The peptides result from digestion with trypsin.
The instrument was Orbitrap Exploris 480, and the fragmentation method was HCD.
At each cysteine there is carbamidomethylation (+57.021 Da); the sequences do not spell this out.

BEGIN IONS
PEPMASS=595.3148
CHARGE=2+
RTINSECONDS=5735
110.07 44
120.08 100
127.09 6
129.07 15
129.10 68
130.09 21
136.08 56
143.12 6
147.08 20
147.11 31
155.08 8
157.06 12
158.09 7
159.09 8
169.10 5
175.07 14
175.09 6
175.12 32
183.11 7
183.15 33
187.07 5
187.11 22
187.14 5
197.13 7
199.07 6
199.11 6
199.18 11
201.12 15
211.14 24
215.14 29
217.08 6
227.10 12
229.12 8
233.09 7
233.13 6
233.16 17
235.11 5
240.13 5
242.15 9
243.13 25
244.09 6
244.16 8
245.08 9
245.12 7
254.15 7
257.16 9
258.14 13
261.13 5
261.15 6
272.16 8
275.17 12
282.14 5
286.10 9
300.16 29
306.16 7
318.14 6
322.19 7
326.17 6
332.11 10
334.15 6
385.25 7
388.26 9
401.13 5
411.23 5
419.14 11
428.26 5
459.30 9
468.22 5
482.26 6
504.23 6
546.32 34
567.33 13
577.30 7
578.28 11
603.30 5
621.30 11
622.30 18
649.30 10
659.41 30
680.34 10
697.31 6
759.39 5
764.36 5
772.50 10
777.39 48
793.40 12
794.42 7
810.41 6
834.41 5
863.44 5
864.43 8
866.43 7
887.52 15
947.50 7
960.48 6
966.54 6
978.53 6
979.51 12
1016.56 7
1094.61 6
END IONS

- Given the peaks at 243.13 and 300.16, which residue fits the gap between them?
  A residue mass of 57.02, that of glycine (G), matches the observed gap of 57.03.

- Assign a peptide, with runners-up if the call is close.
  1. IEGLPPSWYK - near certain, 99%

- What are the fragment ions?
  147.11 y1+ | 680.34 y5+ | 777.39 y6+ | 947.50 y8+ | 243.13 b2+ | 300.16 b3+ | 129.10 y1-H2O+ | 130.09 y1-NH3+ | 759.39 y6-H2O+ | 282.14 b3-H2O+ | 215.14 a2+ | 272.16 a3+ | 136.08 immonium Y | 159.09 immonium W
Likely interfering peptide: SSEDLLSALQK, 2+, precursor 595.82. Ions: 175.07 b2+ | 275.17 y2+ | 388.26 y3+ | 419.14 b4+ | 459.30 y4+ | 546.32 y5+ | 659.41 y6+ | 887.52 y8+ | 1016.56 y9+